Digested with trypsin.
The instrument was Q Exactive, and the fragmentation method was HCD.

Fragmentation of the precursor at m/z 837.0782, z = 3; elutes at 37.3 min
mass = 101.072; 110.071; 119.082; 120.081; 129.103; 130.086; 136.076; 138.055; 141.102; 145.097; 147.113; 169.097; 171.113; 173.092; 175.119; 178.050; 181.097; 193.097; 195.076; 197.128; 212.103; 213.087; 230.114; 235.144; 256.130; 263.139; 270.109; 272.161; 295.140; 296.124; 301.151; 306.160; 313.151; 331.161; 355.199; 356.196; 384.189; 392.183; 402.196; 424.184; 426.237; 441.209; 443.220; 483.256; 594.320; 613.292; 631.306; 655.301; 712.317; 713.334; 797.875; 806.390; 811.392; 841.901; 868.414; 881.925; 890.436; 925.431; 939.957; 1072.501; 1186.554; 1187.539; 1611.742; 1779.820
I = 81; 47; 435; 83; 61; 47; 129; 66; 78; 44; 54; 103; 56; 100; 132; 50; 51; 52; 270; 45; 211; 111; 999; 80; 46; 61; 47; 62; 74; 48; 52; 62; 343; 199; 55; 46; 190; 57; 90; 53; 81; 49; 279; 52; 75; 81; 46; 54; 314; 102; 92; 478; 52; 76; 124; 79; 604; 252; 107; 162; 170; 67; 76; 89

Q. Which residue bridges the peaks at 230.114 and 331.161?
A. The gap comes to 101.047. The residue that fits is threonine (T), residue mass 101.048.

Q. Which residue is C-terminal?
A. The residue is arginine (R).

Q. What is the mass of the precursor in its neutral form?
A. The expression (m/z − 1.00728) × 3 evaluates to 2508.213 Da.

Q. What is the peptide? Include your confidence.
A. TQTQTAVPAPTNLNFGGVGPDHMR
Assignment confidence: secure
Could also be: none

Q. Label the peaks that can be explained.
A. 101.072 imm(Q); 110.071 imm(H); 120.081 imm(F); 141.102 internal PA-28; 145.097 internal TA-28; 169.097 internal PA; 171.113 internal AV; 173.092 internal TA; 175.119 y1; 197.128 internal VP; 212.103 b2-18; 213.087 b2-17; 230.114 b2; 270.109 internal GPD; 272.161 internal TAV; 301.151 internal QTA; 306.160 y2; 313.151 b3-18; 331.161 b3; 384.189 internal APTN; 402.196 internal TQTA; 426.237 internal PTNL; 441.209 b4-18; 443.220 y3; 613.292 b6-18; 631.306 b6; 655.301 y5; 712.317 y6; 797.875 y15-17^2+; 806.390 y15^2+; 811.392 y7; 841.901 y16^2+; 868.414 y8; 881.925 y17-17^2+; 890.436 y17^2+; 925.431 y9; 939.957 y18^2+; 1072.501 y10; 1186.554 y11

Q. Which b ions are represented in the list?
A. b2, b3 and b6.

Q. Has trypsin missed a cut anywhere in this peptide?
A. None were missed.